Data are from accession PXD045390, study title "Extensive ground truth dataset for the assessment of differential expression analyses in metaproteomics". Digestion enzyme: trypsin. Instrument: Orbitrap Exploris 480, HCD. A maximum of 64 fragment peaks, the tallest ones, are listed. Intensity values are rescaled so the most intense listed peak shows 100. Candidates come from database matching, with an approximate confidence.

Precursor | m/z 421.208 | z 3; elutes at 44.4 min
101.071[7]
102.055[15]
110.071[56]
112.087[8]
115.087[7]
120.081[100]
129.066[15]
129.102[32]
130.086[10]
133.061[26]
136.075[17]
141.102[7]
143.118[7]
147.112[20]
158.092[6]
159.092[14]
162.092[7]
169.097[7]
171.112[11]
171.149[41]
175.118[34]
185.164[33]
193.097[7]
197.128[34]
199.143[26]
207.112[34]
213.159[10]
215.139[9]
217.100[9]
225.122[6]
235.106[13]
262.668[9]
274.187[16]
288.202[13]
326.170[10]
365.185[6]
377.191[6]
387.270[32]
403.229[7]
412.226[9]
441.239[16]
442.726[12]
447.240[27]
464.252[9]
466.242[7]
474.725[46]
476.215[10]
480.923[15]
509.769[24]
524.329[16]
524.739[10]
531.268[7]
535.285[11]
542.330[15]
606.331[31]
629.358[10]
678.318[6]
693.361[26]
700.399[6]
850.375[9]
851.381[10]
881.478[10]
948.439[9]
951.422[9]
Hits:
* DQHGNWHVLR | 90%
Calculated monoisotopic mass: 1260.6112 Da
Explained intensity: 22%
Bonds covered: 6 of 9
Measured neutral mass: 1260.602 Da
Residues the ladder does not order: D1-Q2, G4-W6
Ions assigned:
y1: 175.118
y2: 288.202
y3: 387.270
y4: 524.329
y4++: 262.668
y7: 881.478
y7++: 441.239
y8++: 509.769
y1-NH3: 158.092
immonium Q: 101.071
immonium H: 110.071
immonium R-NH3: 112.087
immonium W: 159.092
Probably co-isolated: FSAAVM(ox)AK/2 at m/z 420.72, with y1 147.112, b2 235.106, y3 365.185, y4 464.252, y5 535.285, y7 693.361